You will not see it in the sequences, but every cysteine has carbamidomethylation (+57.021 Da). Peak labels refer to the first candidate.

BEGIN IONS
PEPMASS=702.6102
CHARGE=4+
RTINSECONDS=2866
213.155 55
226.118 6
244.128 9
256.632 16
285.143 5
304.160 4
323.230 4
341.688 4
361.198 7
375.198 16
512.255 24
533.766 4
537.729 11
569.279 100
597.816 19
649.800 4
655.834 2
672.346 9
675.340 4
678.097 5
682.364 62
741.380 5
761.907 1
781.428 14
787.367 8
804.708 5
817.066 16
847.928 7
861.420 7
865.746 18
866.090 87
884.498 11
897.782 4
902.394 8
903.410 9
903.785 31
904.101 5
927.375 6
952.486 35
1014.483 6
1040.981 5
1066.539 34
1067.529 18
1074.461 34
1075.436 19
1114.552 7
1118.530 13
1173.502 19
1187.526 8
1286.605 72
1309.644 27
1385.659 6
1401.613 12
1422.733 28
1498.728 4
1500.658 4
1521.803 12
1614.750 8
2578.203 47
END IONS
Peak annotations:
- 304.160: y2
- 375.198: y3
- 512.255: y4
- 256.632: y4^2
- 569.279: y5
- 285.143: y5^2
- 682.364: y6
- 341.688: y6^2
- 781.428: y7
- 952.486: y9
- 1066.539: y10
- 533.766: y10^2
- 597.816: y11^2
- 1309.644: y12
- 1422.733: y13
- 1521.803: y14
- 865.746: y24^3
- 884.498: b8
- 1114.552: b10
- 1286.605: b12
- 1385.659: b13
- 1498.728: b14
- 2578.203: y24-NH3
- 741.380: b14-NH3^2
- 244.128: DK internal
- 361.198: FGR internal
Plausible peptides:
1. VLFGRPVDDDGDVLDKNGNVLGHAER (99%)
Modified residues: none; Monoisotopic mass: 2806.3998 Da; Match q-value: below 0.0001; From protein: DUF6987 domain-containing protein (SMACR_01815, A0A8S9A5T4); Position in protein: 648-673; Neutral mass: 2806.412 Da; Order not fixed by the main ion series: V1-L2, F3-D8, G11-D12, G18-N19, E25-R26

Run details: organism=Sordaria macrospora. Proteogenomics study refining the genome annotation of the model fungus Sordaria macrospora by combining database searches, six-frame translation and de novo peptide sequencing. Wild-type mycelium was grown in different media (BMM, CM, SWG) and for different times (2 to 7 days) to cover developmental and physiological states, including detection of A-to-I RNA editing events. Digestion was done with trypsin.